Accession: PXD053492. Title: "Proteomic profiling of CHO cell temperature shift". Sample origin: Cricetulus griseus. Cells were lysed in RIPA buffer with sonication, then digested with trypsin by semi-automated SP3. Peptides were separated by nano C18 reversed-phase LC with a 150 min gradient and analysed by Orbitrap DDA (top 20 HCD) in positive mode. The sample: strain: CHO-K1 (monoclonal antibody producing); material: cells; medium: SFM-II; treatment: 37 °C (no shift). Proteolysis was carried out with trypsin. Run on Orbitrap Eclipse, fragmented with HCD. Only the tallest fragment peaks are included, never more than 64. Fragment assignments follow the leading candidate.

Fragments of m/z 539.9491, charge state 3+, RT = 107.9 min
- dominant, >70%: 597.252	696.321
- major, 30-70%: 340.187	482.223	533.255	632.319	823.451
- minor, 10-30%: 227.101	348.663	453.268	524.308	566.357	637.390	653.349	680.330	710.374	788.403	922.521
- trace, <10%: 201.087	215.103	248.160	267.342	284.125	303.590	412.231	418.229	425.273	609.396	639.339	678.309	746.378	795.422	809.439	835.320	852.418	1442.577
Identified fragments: y2+ = 248.16; y4+ = 482.22; y5+ = 597.25; y6+ = 696.32; y6++ = 348.66; y8+ = 852.42; b3+ = 340.19; b4+ = 453.27; b5+ = 566.36; b6+ = 637.39; b8+ = 823.45; b9+ = 922.52; y4-CH4SO+ = 418.23; y5-CH4SO+ = 533.26; y6-CH4SO+ = 632.32; y6-H2O+ = 678.31; a4+ = 425.27; a6+ = 609.40; int. AE = 201.09; int. VD = 215.10; int. PE = 227.10; int. PELLA = 524.31; int. PELLAE = 653.35
Proposed sequence: IPELLAEGVVDSM[Oxidation]TK
ID confidence: 98%
Mods: oxidation on M13; Elemental formula: C70H120N16O25S; Calculated monoisotopic mass: 1616.8331 Da; Mass error: -4.7 ppm; Intensity explained: 84%; Backbone bonds with an ion: 10 of 14; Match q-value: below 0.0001; Protein: Leukocyte elastase inhibitor (Serpinb1, G3GWX6); Location: 144-158; Species: Cricetulus griseus; Stretches of unproven order: I1-E3, S12-M13, T14-K15